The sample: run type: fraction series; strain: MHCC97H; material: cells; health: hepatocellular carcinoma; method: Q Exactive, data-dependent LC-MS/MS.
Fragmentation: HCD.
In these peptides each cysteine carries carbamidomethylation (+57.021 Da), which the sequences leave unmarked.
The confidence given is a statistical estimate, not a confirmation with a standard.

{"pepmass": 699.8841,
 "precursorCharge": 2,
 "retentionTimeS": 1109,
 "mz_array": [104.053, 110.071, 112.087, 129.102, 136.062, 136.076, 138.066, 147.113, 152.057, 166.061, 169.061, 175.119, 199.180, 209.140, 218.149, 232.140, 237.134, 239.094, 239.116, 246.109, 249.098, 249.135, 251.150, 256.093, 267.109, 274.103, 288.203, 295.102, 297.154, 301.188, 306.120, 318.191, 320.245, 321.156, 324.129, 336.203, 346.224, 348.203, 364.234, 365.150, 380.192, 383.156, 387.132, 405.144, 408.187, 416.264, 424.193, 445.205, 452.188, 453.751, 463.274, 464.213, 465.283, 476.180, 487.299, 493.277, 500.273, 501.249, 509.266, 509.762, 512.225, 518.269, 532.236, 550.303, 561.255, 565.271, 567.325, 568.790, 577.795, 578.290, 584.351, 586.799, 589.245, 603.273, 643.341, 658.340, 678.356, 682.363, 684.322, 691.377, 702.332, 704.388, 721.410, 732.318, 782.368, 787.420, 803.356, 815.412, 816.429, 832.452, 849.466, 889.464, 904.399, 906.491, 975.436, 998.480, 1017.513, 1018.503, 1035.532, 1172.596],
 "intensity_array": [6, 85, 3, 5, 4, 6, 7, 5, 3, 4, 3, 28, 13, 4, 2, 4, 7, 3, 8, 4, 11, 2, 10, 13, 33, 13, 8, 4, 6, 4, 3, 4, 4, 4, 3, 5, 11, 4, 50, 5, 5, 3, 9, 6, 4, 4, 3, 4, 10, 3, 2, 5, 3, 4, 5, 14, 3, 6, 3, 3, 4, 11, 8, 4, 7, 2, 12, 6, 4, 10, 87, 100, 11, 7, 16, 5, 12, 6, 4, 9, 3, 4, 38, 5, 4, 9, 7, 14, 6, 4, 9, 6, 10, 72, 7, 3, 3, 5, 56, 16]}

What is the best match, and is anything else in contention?
LLHEGQHPAQLR - near certain

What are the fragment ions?
- y1+ +R, 175.119
- y2+ +L, 288.203
- y3+ +Q, 416.264
- y4+ +A, 487.299
- y5+ +P, 584.351
- y6+ +H, 721.410
- y7+ +Q, 849.466
- y8+ +G, 906.491
- y8++, 453.751
- y9+ +E, 1035.532
- y9++, 518.269
- y10+ +H, 1172.596
- y10++, 586.799
- y11++ +L, 643.341
- b3+ +LLH, 364.234
- b4+ +E, 493.277
- b5+ +G, 550.303
- b6+ +Q, 678.356
- b7+ +H, 815.412
- y5-NH3+, 567.325
- y6-NH3+, 704.388
- y8-NH3+, 889.464
- y9-H2O+, 1017.513
- y9-NH3+, 1018.503
- y9-H2O++, 509.266
- y9-NH3++, 509.762
- y10-H2O++, 577.795
- y10-NH3++, 578.290
- b3-H2O+, 346.224
- a2+, 199.180
- a4+, 465.283
- a7+, 787.420
- precursor-NH3++, 691.377
- internal HE-CO, 239.116
- internal HE-H2O, 249.098
- internal LH, 251.150
- internal HE, 267.109
- internal PAQ, 297.154
- internal HEG-H2O, 306.120
- internal HEG, 324.129
- internal LHE, 380.192
- internal HEGQ, 452.188
- H immonium, 110.071
- R-NH3 immonium, 112.087